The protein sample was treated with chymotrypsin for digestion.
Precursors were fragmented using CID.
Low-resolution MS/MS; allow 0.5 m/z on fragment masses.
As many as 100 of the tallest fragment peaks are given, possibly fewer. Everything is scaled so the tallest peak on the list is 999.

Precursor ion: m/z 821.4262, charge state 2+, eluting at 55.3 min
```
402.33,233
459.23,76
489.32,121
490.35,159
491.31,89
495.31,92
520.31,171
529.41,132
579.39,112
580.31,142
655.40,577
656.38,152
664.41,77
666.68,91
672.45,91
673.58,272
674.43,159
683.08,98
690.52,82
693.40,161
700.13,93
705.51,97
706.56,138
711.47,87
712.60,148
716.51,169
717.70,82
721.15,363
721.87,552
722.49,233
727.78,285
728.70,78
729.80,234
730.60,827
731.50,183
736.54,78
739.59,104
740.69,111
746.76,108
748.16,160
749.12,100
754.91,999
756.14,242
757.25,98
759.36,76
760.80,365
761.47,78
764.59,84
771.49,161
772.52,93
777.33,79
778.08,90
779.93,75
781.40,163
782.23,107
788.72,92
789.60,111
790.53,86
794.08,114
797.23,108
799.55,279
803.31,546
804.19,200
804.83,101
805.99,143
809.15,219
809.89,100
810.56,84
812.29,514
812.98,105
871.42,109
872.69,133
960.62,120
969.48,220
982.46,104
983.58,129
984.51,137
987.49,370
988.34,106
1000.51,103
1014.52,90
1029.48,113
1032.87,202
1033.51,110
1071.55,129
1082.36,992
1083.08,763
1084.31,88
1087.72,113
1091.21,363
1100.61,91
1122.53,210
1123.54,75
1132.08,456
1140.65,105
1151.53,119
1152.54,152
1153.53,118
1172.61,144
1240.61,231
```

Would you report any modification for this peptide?
No reportable modification.

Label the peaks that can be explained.
| m/z | ion |
|---|---|
| 402.33 | y3+ +RVQ |
| 655.40 | y6+ +PGV |
| 871.42 | y8+ +DT |
| 1000.51 | y9+ +E |
| 1071.55 | y10+ +A |
| 1172.61 | y11+ +T |
| 771.49 | b7+ |
| 987.49 | b9+ +DT |
| 1240.61 | b12+ +PGV |
| 982.46 | y9-H2O+ |
| 969.48 | b9-H2O+ |
| 812.29 | prec-H2O++ |
| 656.38 | y6+ 13C |
| 772.52 | b7+ 13C |
| 988.34 | b9+ 13C |

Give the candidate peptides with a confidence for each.
EIQVTAEDTPGVRVQ
Probability: 0.99

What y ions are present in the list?
y3, y6, y8, y9, y10 and y11.

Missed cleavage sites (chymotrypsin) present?
No.